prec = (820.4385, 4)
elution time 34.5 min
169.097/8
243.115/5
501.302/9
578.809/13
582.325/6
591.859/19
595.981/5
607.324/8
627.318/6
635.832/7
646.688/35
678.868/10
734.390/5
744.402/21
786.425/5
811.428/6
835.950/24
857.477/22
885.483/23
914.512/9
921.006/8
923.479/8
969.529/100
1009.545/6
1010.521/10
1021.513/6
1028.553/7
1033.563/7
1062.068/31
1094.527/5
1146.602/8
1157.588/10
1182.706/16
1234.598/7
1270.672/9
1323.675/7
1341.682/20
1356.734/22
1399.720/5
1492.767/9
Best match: HPPLEGLLGNQGGAPAVSVQPIHATAQHPSVAK, probability 99%
PTMs: none; Calculated mass: 3277.7320 Da; Mass error: -2.2 ppm; Explained intensity: 82%; Bonds covered: 16 of 32; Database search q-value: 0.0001; Neutral mass: 3277.725 Da
Fragment matches: 501.302 is y5, 1009.545 is y10, 1146.602 is y11, 1356.734 is y13, 678.868 is y13^2, 835.950 is y16^2, 885.483 is y17^2, 921.006 is y18^2, 969.529 is y19^2, 646.688 is y19^3, 1033.563 is y21^2, 1062.068 is y22^2, 744.402 is b7, 857.477 is b8, 914.512 is b9, 1028.553 is b10, 578.809 is b11^2, 607.324 is b12^2, 1270.672 is b13, 635.832 is b13^2, 1341.682 is b14, 1010.521 is b21^2, 734.390 is y14-NH3^2, 627.318 is b13-NH3^2, 1323.675 is b14-H2O, 1492.767 is b16-NH3, 169.097 is internal AP, 582.325 is internal PAVSVQ

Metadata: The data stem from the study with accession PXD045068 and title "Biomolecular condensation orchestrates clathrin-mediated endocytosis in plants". In terms of species, the sample is from Arabidopsis thaliana. For digestion, trypsin was used. Spectra were acquired on Q Exactive.